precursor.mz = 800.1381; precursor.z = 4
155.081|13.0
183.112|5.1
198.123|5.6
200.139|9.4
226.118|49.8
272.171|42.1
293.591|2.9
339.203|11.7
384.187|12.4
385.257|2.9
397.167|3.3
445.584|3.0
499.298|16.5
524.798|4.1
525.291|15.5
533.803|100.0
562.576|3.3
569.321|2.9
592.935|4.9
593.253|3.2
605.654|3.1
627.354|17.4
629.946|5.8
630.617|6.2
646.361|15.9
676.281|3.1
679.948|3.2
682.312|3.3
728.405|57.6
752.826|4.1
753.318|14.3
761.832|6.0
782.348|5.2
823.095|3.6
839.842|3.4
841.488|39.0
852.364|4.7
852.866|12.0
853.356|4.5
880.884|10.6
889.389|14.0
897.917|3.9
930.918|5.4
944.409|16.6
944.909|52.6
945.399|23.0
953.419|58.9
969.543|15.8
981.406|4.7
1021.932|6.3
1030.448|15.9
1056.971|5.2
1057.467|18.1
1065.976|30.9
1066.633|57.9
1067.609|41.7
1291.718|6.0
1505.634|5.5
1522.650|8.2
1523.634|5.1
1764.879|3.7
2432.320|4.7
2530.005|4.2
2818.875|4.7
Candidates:
* QVDAQAQEREHDDPTGQPGAPQLTQNIPR isolated at M+1 - 90%
Chemical formula: C132H210N44O49
Explained intensity: 76%
Order not fixed by the main ion series: Q1-D13, P14-G16, P18-G19, P28-R29
What each peak is:
155.081|13.0 internal PG
183.112|5.1 n/a
198.123|5.6 internal QP-CO
200.139|9.4 a2+
226.118|49.8 internal QP
272.171|42.1 y2+
293.591|2.9 n/a
339.203|11.7 internal PQL
384.187|12.4 internal PTGQ
385.257|2.9 y3+
397.167|3.3 b4-NH3+
445.584|3.0 n/a
499.298|16.5 y4+
524.798|4.1 y9-H2O++
525.291|15.5 y9-NH3++
533.803|100.0 y9++
562.576|3.3 n/a
569.321|2.9 y10++
592.935|4.9 n/a
593.253|3.2 n/a
605.654|3.1 n/a
627.354|17.4 y5+
629.946|5.8 n/a
630.617|6.2 n/a
646.361|15.9 y12++
676.281|3.1 n/a
679.948|3.2 n/a
682.312|3.3 n/a
728.405|57.6 y6+
752.826|4.1 b13-H2O++
753.318|14.3 b13-NH3++
761.832|6.0 b13++
782.348|5.2 n/a
823.095|3.6 n/a
839.842|3.4 n/a
841.488|39.0 y7+
852.364|4.7 b15-NH3++
852.866|12.0 b15-NH3++ 13C
853.356|4.5 n/a
880.884|10.6 b16-NH3++
889.389|14.0 b16++
897.917|3.9 n/a
930.918|5.4 n/a
944.409|16.6 b17-H2O++
944.909|52.6 b17-NH3++
945.399|23.0 n/a
953.419|58.9 b17++
969.543|15.8 y8+
981.406|4.7 n/a
1021.932|6.3 n/a
1030.448|15.9 b19++
1056.971|5.2 b20-H2O++
1057.467|18.1 b20-NH3++
1065.976|30.9 b20++
1066.633|57.9 n/a
1067.609|41.7 n/a
1291.718|6.0 y12+
1505.634|5.5 b13-NH3+
1522.650|8.2 b13+
1523.634|5.1 n/a
1764.879|3.7 n/a
2432.320|4.7 n/a
2530.005|4.2 n/a
2818.875|4.7 n/a

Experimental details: Sample organism: Homo sapiens. Proteolysis was carried out with trypsin. The experiment used HCD for fragmentation.